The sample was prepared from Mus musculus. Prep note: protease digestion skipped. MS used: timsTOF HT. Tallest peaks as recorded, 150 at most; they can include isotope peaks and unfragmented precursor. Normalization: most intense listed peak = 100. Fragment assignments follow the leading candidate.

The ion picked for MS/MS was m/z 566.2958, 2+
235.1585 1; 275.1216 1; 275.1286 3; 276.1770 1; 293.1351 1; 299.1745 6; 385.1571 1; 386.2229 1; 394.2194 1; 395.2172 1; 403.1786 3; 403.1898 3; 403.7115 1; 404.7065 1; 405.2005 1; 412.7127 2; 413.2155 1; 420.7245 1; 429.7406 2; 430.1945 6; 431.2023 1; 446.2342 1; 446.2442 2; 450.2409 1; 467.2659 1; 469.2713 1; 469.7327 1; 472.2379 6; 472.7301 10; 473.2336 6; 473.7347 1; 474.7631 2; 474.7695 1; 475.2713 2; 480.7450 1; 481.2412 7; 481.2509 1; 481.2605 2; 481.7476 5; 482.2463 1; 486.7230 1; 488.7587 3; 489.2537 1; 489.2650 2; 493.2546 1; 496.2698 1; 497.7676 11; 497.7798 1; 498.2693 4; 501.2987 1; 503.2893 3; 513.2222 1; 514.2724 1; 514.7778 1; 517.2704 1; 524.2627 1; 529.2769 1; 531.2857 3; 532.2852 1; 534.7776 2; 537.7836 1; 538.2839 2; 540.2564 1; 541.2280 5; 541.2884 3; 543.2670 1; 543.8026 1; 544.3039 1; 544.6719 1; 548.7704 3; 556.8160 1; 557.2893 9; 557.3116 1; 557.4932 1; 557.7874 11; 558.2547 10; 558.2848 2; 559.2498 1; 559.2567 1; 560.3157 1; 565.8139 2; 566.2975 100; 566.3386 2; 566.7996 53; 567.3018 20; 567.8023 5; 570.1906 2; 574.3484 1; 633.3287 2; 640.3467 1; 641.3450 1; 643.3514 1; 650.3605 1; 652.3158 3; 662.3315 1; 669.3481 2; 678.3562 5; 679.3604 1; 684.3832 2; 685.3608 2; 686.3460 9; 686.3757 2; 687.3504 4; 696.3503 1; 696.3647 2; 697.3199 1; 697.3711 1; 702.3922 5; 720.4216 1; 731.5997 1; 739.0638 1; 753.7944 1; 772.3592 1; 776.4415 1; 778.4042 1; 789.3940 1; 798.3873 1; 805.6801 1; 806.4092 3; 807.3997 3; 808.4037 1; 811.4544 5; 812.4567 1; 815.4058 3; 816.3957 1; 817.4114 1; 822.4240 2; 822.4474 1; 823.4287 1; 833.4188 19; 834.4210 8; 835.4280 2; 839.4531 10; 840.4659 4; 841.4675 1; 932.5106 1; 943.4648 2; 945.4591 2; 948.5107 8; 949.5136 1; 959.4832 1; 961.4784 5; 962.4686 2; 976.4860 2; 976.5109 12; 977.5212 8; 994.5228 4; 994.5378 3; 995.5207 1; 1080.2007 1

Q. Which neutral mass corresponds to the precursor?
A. In daltons, 1130.577, from (m/z − 1.00728) × 2.

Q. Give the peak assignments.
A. [(293.14, "y2 +HH"), (430.19, "y3 +H"), (558.25, "y4 +Q"), (686.35, "y5 +K"), (833.42, "y6 +F"), (961.48, "y7 +Q"), (481.24, "y7(2+)"), (537.78, "y8(2+) +L"), (299.17, "b3 +GLQ"), (446.24, "b4 +F"), (702.39, "b6 +KQ"), (839.45, "b7 +H"), (976.51, "b8 +H"), (488.76, "b8(2+)"), (541.23, "y4-17"), (816.40, "y6-17"), (472.73, "y7-17(2+)"), (529.28, "y8-17(2+)"), (557.31, "b5-17"), (684.38, "b6-18"), (685.36, "b6-17"), (822.42, "b7-17"), (959.48, "b8-17"), (811.45, "a7"), (948.51, "a8"), (557.29, "prec-18(2+)"), (557.79, "prec-17(2+)"), (566.30, "prec(2+)"), (394.22, "int. KQH"), (532.29, "int. QFKQ"), (541.29, "int. FKQH"), (431.20, "y3 13C"), (473.23, "y7-17(2+) 13C"), (473.73, "y7-17(2+) 13C2"), (481.75, "y7(2+) 13C"), (482.25, "y7(2+) 13C2"), (489.27, "b8(2+) 13C"), (538.28, "y8(2+) 13C"), (558.28, "prec-17(2+) 13C"), (559.26, "y4 13C"), (566.80, "prec(2+) 13C"), (567.30, "prec(2+) 13C2"), (567.80, "prec(2+) 13C3"), (687.35, "y5 13C"), (812.46, "a7 13C"), (823.43, "b7-17 13C"), (834.42, "y6 13C"), (835.43, "y6 13C2"), (949.51, "a8 13C"), (977.52, "b8 13C")]

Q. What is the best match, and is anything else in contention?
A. GLQFKQHHH
P(correct): 99%

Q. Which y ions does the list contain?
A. y2, y3, y4, y5, y6, y7 and y8.